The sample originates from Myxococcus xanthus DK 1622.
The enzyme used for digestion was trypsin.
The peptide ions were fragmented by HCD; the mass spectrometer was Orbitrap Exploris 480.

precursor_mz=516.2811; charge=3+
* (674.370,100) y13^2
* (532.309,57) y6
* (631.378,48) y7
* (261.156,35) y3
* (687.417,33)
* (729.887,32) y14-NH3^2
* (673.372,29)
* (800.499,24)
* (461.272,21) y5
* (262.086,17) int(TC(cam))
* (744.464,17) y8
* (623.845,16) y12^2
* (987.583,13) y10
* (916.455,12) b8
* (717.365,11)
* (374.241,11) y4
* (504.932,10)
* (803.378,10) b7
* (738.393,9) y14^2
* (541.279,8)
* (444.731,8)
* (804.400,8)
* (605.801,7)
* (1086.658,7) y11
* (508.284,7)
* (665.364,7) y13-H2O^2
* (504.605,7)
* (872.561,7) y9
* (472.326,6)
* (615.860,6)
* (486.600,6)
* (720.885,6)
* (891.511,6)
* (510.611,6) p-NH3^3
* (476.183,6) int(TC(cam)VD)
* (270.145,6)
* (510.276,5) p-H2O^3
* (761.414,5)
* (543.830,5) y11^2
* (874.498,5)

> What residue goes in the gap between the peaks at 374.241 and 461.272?
Gap: 87.031 | Match: serine (S) | Residue mass: 87.032

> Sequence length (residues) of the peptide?
Its length is 15 residues.

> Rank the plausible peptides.
AQTC(cam)VDKIVASIGGK
How sure: 99%

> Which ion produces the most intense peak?
The peak at m/z 674.370 is the ion y13^2, which here means the last 13 residues (TCVDKIVASIGGK), charge 2+.